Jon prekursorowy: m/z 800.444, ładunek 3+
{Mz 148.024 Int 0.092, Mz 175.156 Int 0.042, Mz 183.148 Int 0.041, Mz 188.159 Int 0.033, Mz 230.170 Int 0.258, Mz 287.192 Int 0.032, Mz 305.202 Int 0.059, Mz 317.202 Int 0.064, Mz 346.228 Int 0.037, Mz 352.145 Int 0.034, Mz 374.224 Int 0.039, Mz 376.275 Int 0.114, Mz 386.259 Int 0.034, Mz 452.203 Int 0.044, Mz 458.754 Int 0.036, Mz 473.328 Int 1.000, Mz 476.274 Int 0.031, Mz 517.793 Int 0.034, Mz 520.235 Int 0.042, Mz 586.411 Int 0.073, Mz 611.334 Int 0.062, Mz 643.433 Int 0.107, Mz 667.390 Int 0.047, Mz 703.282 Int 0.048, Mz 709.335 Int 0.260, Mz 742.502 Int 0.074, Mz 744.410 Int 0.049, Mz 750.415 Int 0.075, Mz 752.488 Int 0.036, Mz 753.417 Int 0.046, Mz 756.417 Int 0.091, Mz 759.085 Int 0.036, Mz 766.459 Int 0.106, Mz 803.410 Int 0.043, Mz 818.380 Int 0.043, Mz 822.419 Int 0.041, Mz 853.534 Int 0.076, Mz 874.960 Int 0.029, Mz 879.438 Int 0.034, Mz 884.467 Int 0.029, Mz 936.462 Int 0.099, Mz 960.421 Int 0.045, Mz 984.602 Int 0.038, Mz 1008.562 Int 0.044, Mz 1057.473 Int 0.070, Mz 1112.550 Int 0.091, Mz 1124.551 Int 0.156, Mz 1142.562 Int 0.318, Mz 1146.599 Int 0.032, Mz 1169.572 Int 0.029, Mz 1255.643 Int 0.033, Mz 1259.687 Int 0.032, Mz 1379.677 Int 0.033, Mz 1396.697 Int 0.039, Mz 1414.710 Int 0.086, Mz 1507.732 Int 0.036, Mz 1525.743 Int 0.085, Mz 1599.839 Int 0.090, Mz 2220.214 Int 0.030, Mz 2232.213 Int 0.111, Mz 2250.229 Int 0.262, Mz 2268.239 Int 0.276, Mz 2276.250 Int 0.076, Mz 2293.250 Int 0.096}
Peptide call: unassigned
Precursor neutral mass: 2398.310 Da

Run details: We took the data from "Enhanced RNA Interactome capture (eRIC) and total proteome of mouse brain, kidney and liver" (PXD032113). The sample material stems from Mus musculus. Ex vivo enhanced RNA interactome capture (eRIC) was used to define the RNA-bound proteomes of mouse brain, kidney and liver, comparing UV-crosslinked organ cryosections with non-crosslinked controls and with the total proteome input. Organ cryosections UV-crosslinked (254 nm) or not, lysed, poly(A) RNPs captured on LNA2.T beads and RNase-eluted; SP3 digestion, TMT10plex labelling, high-pH fractionation; nano-LC C18 on Orbitrap Fusion Lumos, positive DDA. Sample details: strain: C57BL/6J; genotype: wild type. Proteolytic enzyme: trypsin. Spectrometer: Orbitrap Fusion Lumos.